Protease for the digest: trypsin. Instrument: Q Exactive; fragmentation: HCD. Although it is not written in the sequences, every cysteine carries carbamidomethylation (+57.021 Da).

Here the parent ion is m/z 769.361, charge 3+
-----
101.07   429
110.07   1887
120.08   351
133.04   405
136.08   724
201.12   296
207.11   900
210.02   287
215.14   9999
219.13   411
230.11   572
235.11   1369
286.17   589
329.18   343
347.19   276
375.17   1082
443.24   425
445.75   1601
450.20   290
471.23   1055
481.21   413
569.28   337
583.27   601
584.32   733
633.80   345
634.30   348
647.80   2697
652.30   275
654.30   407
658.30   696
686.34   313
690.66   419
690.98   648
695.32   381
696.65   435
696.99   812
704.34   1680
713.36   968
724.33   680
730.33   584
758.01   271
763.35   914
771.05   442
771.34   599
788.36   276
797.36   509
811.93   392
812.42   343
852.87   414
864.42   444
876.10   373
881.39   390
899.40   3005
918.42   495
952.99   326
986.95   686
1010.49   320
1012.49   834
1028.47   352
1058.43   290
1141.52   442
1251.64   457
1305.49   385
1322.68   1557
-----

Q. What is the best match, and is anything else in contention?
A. SFVHLEPMSHELPCGHTQTV (high, 99%)

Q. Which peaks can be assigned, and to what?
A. {"899.40": "y8", "647.80": "b11++", "110.07": "imm(H)", "704.34": "b12++", "235.11": "b2", "471.23": "b4", "713.36": "b6", "763.35": "precursor-H2O+++", "207.11": "a2", "1012.49": "y9", "658.30": "y17+++", "986.95": "y17++", "583.27": "b10++", "230.11": "internal TQ", "797.36": "y14++", "918.42": "y16++", "1141.52": "y10", "101.07": "imm(Q)", "443.24": "a4", "852.87": "y15-H2O++", "219.13": "y2", "133.04": "imm(C(cam))", "881.39": "y8-H2O", "695.32": "b12-H2O++", "1028.47": "b9", "120.08": "imm(F)", "329.18": "y3-H2O", "201.12": "y2-H2O", "450.20": "y8++", "347.19": "y3", "788.36": "y14-H2O++"}